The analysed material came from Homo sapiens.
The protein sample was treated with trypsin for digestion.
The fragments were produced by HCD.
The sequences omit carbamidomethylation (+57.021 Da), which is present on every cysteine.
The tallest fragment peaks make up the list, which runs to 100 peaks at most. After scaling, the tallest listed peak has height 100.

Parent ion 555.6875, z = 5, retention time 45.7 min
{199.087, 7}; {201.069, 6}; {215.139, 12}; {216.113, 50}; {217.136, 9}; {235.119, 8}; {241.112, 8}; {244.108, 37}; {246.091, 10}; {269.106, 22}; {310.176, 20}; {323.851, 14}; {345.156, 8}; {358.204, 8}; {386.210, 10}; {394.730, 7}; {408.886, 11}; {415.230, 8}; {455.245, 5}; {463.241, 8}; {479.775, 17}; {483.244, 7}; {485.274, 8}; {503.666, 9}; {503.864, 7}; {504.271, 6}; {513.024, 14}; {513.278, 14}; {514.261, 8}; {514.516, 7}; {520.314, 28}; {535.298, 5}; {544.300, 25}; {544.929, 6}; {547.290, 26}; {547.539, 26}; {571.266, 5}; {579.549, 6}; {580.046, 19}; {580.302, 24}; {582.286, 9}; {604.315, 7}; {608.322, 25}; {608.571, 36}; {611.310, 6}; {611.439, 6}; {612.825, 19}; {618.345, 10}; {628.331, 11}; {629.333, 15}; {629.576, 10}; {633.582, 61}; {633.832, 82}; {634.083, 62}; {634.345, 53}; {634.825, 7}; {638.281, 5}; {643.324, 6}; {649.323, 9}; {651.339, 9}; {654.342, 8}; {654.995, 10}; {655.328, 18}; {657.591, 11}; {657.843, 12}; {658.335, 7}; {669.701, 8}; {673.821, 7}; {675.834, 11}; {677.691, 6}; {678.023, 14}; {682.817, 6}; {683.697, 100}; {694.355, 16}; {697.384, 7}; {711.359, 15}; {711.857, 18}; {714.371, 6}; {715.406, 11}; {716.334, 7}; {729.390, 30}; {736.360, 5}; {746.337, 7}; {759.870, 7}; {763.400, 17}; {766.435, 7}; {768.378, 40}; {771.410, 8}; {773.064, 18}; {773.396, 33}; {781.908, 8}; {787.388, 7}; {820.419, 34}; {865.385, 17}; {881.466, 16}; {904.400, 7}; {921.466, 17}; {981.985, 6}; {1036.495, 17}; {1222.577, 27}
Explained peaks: y9(2+) 479.78, y10(2+) +E 544.30, y11(2+) +H 612.83, y11(3+) 408.89, y15(3+) 580.30, y17(3+) +GR 651.34, y18(3+) +P 683.70, y19(3+) +H 729.39, y20(3+) +M 773.06, b2 +GW 244.11, b3 +T 345.16, b12(2+) 694.36, b12(3+) 463.24, y7-NH3 771.41, y7-NH3(2+) 386.21, y10-H2O(2+) 535.30, y11-NH3(2+) 604.32, b5-H2O 571.27, a2 216.11, internal-PTTRG 513.28, y20(3+) M+1 773.40
Proposed peptide: GWTLMHPGRLTHYHEGLPTTRGTR
Reliability: 0.90
Not ruled out: none in contention
Formula: C122H188N40O33S | Monoisotopic mass: 2773.3983 Da | Precursor mass error: +1.0 ppm | Bond coverage: 11 of 23 | From protein: Procollagen-lysine,2-oxoglutarate 5-dioxygenase 1 (PLOD1, Q02809) | Protein positions: 695-718 | Precursor neutral mass: 2773.401 Da | Order not fixed by the main ion series: G1-W2, G8-R9, L10-H12, G16-R24
Further peaks fit a co-eluting peptide: MNAKWDTGENPIYK (3+), giving b2 246.09, y2 310.18, y4 520.31, y6 763.40, y7 820.42, b8 904.40, y8 921.47, y9 1036.50, y10 1222.58